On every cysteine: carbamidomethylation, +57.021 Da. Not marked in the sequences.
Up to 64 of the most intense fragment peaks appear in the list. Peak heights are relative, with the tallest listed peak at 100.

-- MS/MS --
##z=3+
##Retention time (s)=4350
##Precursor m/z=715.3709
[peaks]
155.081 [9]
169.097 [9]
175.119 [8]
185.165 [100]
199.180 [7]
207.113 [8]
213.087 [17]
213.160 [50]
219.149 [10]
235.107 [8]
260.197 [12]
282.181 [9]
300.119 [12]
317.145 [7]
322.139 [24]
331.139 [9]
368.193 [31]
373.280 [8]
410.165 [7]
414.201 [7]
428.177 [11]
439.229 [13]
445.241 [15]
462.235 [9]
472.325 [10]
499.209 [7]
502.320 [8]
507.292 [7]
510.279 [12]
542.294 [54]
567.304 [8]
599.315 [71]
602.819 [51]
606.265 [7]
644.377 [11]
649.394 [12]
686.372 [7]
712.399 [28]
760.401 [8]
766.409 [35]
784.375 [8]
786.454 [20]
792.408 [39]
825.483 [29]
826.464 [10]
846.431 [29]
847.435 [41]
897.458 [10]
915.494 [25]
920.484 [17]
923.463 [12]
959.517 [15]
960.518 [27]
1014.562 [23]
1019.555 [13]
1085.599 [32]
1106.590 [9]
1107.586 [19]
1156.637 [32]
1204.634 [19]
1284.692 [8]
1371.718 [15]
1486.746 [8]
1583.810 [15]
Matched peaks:
| m/z | ion |
|---|---|
| 260.197 | y2 |
| 373.280 | y3 |
| 502.320 | y4 |
| 649.394 | y5 |
| 786.454 | y6 |
| 915.494 | y7 |
| 1014.562 | y8 |
| 1085.599 | y9 |
| 1156.637 | y10 |
| 1284.692 | y11 |
| 1371.718 | y12 |
| 686.372 | y12++ |
| 1486.746 | y13 |
| 1583.810 | y14 |
| 792.408 | y14++ |
| 213.160 | b2 |
| 185.165 | a2 |
| 300.119 | int(PDS) |
| 428.177 | int(PDSQ) |
Proposed sequence: IVFSNPDSQAAVEHFELLK
Probability correct: 0.99
Calculated monoisotopic mass: 2143.0950 Da | Share of listed intensity explained: 36% | Protein match: Vinculin (DPMN_012852, A0A9D4N7T8) | Position in protein: 555-573 | Protein's organism: Dreissena polymorpha | Stretches of unproven order: I1-V2, F3-N5, L18-K19

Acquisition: Source organism: Dreissena polymorpha. The peptides come from proteins digested with trypsin. The mass spectrometer used for acquisition was Q Exactive.